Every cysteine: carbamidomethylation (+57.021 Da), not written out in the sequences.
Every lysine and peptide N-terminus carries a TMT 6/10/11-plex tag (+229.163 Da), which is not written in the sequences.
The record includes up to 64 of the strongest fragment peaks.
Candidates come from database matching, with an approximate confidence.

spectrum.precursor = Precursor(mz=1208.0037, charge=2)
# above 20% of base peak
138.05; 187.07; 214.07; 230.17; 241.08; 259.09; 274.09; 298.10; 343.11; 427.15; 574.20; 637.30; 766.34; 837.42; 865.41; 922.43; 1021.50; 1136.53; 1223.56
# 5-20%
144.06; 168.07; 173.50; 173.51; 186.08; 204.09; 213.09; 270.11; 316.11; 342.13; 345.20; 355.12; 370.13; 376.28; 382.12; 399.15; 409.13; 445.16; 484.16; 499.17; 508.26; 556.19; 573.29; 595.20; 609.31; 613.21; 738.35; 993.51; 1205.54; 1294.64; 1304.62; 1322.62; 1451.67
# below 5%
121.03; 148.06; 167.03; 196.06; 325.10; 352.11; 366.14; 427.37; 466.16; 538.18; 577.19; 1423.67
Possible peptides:
  DYEEVGVDSVEGEGEEEGEE | 99%
Theoretical neutral mass: 2413.9972 Da | Precursor mass error: -1.8 ppm | Matched intensity: 59% | Bonds covered: 12 of 19 | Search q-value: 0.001 | Cleavage: one end was not made by the enzyme | Order taken from the database: G12-E19
Peak annotations: 148.06 is y1, 187.07 is internal-EG, 230.17 is tag ion, 259.09 is y2-H2O, 316.11 is y3-H2O, 345.20 is b1, 445.16 is y4-H2O, 508.26 is b2, 574.20 is y5-H2O, 609.31 is a3, 637.30 is b3, 738.35 is a4, 766.34 is b4, 837.42 is a5, 865.41 is b5, 922.43 is b6, 993.51 is a7, 1021.50 is b7, 1136.53 is b8, 1205.54 is b9-H2O, 1223.56 is b9, 1294.64 is a10, 1304.62 is b10-H2O, 1322.62 is b10, 1423.67 is a11, 1451.67 is b11

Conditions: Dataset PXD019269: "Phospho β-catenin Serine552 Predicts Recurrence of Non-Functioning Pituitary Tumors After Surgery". This sample is of Homo sapiens origin. The proteins were cleaved with trypsin. Mass spectrometer: LTQ Orbitrap. Fragmentation method: HCD.